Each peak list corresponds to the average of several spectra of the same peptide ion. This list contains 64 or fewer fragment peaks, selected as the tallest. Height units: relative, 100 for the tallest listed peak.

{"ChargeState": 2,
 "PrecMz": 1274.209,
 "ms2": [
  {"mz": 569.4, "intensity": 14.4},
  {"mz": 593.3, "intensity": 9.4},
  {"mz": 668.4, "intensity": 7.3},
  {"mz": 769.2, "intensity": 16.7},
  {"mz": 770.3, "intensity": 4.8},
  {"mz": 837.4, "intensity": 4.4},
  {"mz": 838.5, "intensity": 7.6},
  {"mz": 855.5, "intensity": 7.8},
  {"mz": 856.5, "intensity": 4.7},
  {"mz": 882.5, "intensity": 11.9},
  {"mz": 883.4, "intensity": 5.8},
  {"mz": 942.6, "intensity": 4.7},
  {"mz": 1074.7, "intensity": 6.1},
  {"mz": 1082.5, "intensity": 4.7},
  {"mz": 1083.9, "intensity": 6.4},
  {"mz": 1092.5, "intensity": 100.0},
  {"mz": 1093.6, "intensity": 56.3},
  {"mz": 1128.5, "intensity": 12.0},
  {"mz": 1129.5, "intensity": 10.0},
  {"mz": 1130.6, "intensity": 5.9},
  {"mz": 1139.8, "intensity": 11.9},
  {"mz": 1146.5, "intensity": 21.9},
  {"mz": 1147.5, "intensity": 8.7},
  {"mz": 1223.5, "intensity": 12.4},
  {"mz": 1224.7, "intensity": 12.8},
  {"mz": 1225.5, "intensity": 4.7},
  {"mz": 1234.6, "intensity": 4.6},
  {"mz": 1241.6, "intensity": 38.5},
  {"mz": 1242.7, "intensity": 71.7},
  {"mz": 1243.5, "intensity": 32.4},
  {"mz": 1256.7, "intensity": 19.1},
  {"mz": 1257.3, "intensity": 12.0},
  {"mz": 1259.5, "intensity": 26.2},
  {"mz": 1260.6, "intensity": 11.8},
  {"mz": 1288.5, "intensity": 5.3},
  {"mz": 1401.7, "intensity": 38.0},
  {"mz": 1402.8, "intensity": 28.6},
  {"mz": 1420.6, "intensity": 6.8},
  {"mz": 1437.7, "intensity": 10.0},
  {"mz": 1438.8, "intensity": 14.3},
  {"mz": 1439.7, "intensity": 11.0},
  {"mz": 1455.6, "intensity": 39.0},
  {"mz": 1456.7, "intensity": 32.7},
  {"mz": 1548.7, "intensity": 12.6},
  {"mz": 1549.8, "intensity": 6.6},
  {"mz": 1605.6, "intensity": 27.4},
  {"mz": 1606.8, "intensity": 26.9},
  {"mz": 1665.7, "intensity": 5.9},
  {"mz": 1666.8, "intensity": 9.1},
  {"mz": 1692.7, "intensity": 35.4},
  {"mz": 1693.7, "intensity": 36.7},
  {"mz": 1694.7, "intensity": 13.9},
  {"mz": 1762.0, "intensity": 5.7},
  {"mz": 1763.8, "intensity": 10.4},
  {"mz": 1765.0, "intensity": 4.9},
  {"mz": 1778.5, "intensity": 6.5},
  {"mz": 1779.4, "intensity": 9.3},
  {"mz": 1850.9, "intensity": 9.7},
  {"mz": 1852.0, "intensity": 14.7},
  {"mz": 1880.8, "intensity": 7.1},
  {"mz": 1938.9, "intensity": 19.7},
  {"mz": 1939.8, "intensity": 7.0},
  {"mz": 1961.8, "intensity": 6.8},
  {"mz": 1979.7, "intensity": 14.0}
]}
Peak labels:
b6-NH3+	593.3
y6+	668.4
y7+	769.2
y7+ isotope	770.3
b9-H2O+	837.4
b9+	855.5
b9+ isotope	856.5
y17++ or y8+	882.5
y10+	1092.5
y10+ isotope	1093.6
b12-H2O+	1128.5
b12-H2O+ isotope	1129.5
y22++	1139.8
b12+	1146.5
b12+ isotope	1147.5
b13-H2O+	1241.6
b13+	1259.5
b13+ isotope	1260.6
y12+	1288.5
y13+	1401.7
y13+ isotope	1402.8
b15-H2O+	1437.7
b15+	1455.6
b15+ isotope	1456.7
y14+	1548.7
y14+ isotope	1549.8
y15+	1605.6
b17+	1665.7
y16+	1692.7
y16+ isotope	1693.7
y17+	1763.8
y17+ isotope	1765.0
y18+	1850.9
b20-NH3+	1961.8
Best match: GVILNISSASGM(+15.99)LPVPLLTVYSATK [confident]
Modified residues: oxidation on M12
Calculated monoisotopic mass: 2546.4030 Da
Share of listed intensity explained: 63%
Backbone bonds with an ion: 12 of 24
From protein: Very-long-chain 3-oxoacyl-CoA reductase (Hsd17b12, Q6P7R8)
Protein's organism: Rattus norvegicus
Residues the ladder does not order: G1-I3, L4-S7, P14-V15, P16-L17, V20-K25

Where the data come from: Sample: Rattus norvegicus. The method of fragmentation was CID. Fragment tolerance: 0.5 m/z.